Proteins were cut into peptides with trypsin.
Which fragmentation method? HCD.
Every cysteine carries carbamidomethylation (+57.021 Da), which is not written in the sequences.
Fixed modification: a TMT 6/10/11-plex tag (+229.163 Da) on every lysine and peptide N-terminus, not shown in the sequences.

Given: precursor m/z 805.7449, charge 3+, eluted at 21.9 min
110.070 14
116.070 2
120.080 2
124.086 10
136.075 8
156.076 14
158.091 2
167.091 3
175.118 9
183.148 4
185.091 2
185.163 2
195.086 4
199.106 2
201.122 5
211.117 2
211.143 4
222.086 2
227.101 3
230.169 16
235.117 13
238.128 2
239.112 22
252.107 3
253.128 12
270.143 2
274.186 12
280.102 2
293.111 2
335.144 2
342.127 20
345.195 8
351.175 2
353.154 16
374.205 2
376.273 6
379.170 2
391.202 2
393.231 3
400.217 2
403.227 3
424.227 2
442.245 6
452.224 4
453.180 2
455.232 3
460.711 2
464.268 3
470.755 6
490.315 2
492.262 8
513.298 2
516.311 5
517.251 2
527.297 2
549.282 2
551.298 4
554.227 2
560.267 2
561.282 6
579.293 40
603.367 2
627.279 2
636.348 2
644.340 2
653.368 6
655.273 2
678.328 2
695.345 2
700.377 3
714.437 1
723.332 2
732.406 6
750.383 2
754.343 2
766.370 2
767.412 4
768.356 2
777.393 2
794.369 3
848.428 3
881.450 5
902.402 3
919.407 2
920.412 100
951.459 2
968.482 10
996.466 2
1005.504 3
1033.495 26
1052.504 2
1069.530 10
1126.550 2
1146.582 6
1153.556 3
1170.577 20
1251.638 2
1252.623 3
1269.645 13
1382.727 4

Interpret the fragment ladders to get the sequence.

The neutral mass is 2414.213 Da for the 3+ precursor at m/z 805.7449.

y series, C-terminal end first, starting from the mass of water plus a proton (19.018):
y1 175.118: +156.100 = R
y2 274.186: +99.068 = V
y3 403.227: +129.041 = E
y4 516.311: +113.084 = L/I
y5 653.368: +137.057 = H
y6 767.412: +114.044 = N
y7 881.450: +114.038 = N
y8 968.482: +87.032 = S
y9 1069.530: +101.048 = T
y10 1170.577: +101.047 = T
y11 1269.645: +99.068 = V
y12 1382.727: +113.082 = L/I
Last y ion to whole peptide (MH+): 1032.49 = residues left unassigned

b series read N-terminus first; origin at a proton (1.007):
b1 345.195: +344.188 = D with the terminal +229.16
b2 492.262: +147.067 = F
b3 579.293: +87.031 = S
b? 920.412: +341.119 = residues left unassigned
b? 1033.495: +113.083 = L/I
b? 1146.582: +113.087 = L/I

Putting the steps together: DFS[gap 341.119]LLVTTSNNHLEVR. This is not a full sequence. L = Leu or Ile.

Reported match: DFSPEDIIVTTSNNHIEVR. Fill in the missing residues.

Gap 341.119 -> PED (341.122)
The peptide's calculated mass is 2414.228 Da.

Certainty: 99%
Marked peaks: H immonium at 110.07, F immonium at 120.08, y(1)-NH3 at 158.09, y(1) at 175.12, SP internal at 185.09, PE-CO internal at 199.11, VT internal at 201.12, PE internal at 227.10, intact tag at 230.17, NH internal at 252.11, y(2) at 274.19, PED internal at 342.13, b(1) at 345.20, y(3) at 403.23, SNNH internal at 453.18, a(2) at 464.27, b(2) at 492.26, y(4) at 516.31, a(3) at 551.30, b(3)-H2O at 561.28, b(3) at 579.29, y(5)-NH3 at 636.35, y(5) at 653.37, y(6)-NH3 at 750.38, y(6) at 767.41, y(7) at 881.45, b(6)-H2O at 902.40, b(6) at 920.41, y(8)-NH3 at 951.46, y(8) at 968.48, a(7) at 1005.50, b(7) at 1033.50, y(9)-NH3 at 1052.50, y(9) at 1069.53, b(8) at 1146.58, y(10)-NH3 at 1153.56, y(10) at 1170.58, y(11)-H2O at 1251.64, y(11)-NH3 at 1252.62, y(11) at 1269.65, y(12) at 1382.73